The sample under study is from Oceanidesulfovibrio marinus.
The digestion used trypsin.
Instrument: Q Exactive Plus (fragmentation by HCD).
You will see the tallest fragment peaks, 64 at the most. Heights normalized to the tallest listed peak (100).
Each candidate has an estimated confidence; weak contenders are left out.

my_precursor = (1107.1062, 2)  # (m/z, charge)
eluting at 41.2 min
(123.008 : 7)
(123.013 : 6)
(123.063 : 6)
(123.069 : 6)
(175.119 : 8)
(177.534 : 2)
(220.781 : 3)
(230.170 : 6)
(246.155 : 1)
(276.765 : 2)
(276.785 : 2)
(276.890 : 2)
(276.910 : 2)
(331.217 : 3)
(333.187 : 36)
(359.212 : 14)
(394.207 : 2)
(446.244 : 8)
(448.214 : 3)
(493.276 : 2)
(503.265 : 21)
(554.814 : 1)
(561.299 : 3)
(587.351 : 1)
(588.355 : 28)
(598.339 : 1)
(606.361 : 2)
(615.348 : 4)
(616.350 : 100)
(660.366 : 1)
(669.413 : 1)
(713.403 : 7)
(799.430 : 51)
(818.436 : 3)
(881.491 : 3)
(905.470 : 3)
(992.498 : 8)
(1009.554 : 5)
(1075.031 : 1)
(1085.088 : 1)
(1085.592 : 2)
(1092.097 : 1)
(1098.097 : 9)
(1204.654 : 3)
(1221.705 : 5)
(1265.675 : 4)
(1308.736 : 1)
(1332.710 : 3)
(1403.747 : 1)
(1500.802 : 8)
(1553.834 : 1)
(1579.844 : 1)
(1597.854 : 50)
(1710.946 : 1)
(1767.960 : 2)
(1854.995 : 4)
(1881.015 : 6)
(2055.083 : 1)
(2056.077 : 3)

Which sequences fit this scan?
1. [TMT6plex]-ESGLPPAQVISSGTVLDSAR, confident, 99%

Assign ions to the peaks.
{"y1": 175.119, "y2": 246.155, "y3": 333.187, "y4": 448.214, "y5": 561.299, "y6": 660.366, "y8": 818.436, "y9": 905.470, "y10": 992.498, "y12": 1204.654, "y13": 1332.710, "y14": 1403.747, "y15": 1500.802, "y16": 1597.854, "y16²⁺": 799.430, "y17": 1710.946, "y18": 1767.960, "y19": 1854.995, "b1": 359.212, "b2": 446.244, "b3": 503.265, "b4": 616.350, "b5": 713.403, "b7": 881.491, "b8": 1009.554, "b10": 1221.705, "b11": 1308.736, "b14": 1553.834, "b17": 1881.015, "y16-H2O": 1579.844, "b4-H2O": 598.339, "a1": 331.217, "a4": 588.355, "prec-H2O²⁺": 1098.097, "int. PPAQ": 394.207, "int. PPAQV": 493.276, "int. PPAQVI": 606.361, "tag ion": 230.170}

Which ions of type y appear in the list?
y1, y2, y3, y4, y5, y6, y8, y9, y10, y12, y13, y14, y15, y16, y17, y18 and y19.

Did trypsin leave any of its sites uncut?
No site was missed.

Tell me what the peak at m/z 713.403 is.
At m/z 713.403: b5, corresponding to the first 5 residues (ESGLP), charge 1+.

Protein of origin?
L-lactate dehydrogenase (ldh, A0ABX6NJK7), residues 136 to 155.